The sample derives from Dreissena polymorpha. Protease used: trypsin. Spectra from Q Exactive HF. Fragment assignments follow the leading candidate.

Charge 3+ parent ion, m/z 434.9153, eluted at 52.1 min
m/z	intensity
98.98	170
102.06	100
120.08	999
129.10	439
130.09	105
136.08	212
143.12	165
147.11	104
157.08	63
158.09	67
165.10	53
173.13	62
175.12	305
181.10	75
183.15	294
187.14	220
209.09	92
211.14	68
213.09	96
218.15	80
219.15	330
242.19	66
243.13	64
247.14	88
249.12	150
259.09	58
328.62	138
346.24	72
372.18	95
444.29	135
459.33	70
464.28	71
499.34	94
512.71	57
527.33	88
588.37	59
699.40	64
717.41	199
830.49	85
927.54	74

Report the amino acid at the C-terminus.
That is lysine (K).

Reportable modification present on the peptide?
No, none.

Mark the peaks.
147.11 y1 | 218.15 y2 | 346.24 y3 | 459.33 y4 | 588.37 y5 | 717.41 y6 | 830.49 y7 | 927.54 y8 | 464.28 y8 2+ | 247.14 b2 | 129.10 y1-H2O | 130.09 y1-NH3 | 699.40 y6-H2O | 219.15 a2 | 183.15 internal-PI-CO | 211.14 internal-PI | 242.19 internal-LK | 243.13 internal-IE | 259.09 internal-EE | 372.18 internal-IEE | 102.06 E immonium | 120.08 F immonium

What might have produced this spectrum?
VFEPIEELKAK (99%)

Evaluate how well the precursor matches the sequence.
m/z calculated: 434.9150. Resulting error: +0.7 ppm.

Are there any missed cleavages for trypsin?
1 found, after K9.